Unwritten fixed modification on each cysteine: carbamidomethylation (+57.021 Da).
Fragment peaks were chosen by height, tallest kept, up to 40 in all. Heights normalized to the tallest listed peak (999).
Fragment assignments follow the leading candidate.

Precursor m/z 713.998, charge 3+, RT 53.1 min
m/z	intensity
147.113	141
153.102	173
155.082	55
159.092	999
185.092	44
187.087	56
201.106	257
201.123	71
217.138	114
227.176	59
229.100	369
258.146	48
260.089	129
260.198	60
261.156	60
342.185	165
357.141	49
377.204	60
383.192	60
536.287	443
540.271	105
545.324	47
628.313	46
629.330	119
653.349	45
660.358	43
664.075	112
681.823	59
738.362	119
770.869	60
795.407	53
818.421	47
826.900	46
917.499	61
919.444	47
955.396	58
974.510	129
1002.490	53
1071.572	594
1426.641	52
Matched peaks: y1 at 147.11 | y3 at 377.20 | y4 at 540.27 | y5 at 653.35 | y7 at 919.44 | y11 at 1426.64 | y13²⁺ at 826.90 | b3 at 260.09 | b4 at 357.14 | y2-H2O at 258.15 | y8-CH4SO at 1002.49
Possible sequences:
1. SGDPMILSCLM(+15.99)EHLYTEK (confidence 90%)
PTMs: oxidation on M11 | Matched intensity: 15% | Bonds covered: 9 of 17 | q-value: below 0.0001 | Precursor neutral mass: 2138.972 Da | Stretches of unproven order: S1-D3, S8-M11, E12-H13, T16-E17

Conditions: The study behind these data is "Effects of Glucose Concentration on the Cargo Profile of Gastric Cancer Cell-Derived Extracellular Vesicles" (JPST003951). Sampled organism(s): Mus musculus. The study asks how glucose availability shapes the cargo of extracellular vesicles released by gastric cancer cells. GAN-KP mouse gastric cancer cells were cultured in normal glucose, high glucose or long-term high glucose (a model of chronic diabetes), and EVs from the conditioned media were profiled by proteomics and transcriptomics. The sample: strain: GAN-KP gastric cancer cells; material: extracellular vesicles from conditioned medium. Proteolytic enzyme: trypsin. Instrument: Q Exactive.